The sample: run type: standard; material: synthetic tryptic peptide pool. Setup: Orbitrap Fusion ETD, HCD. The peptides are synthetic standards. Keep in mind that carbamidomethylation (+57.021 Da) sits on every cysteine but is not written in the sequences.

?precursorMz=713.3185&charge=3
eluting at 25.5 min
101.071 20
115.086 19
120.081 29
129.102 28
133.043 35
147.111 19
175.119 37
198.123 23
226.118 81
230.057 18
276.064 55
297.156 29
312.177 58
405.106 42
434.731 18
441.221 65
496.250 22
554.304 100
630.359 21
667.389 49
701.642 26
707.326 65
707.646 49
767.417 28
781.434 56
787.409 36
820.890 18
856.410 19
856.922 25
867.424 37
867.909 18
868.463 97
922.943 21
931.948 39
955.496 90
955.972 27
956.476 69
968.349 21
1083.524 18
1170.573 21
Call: CDECGKAFSQSSNLIEHR
P(correct): 0.99
Mods: only the fixed ones
Molecular formula: C86H136N28O32S2
Precursor error: +0.9 ppm
Intensity explained: 63%
Bonds covered: 12 of 17
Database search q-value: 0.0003
Fragment assignments: y(1)+ = 175.119, y(2)+ = 312.177, y(3)+ = 441.221, y(4)+ = 554.304, y(5)+ = 667.389, y(6)+ = 781.434, y(7)+ = 868.463, y(7)++ = 434.731, y(8)+ = 955.496, y(10)+ = 1170.573, y(14)++ = 787.409, y(15)++ = 867.424, y(16)++ = 931.948, b(2)+ = 276.064, b(3)+ = 405.106, b(8)+ = 968.349, y(16)-H2O++ = 922.943, a(1)+ = 133.043, precursor-NH3+++ = 707.646, imm Q = 101.071, imm F = 120.081